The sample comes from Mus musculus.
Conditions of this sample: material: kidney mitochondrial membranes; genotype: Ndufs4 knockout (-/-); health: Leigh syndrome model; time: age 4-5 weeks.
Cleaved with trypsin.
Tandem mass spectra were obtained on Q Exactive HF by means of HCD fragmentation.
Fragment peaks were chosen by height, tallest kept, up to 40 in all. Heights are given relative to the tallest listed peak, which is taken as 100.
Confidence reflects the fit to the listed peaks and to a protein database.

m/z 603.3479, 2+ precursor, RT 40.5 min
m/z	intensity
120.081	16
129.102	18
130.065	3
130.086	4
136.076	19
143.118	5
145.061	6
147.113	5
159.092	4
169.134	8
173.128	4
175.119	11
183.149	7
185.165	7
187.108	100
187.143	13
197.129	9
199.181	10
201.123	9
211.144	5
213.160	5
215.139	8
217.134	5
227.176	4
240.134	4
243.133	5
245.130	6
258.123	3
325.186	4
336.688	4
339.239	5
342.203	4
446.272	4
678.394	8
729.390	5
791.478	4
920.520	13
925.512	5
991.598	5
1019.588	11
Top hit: KGPAPLNLEVPA - 0.80
Observed mass: 1204.681 Da
Annotation: y2 (187.108) | int PLN (325.186) | int LEV (342.203) | b7 (678.394) | b8 (791.478) | b9 (920.520) | a10 (991.598) | b10 (1019.588)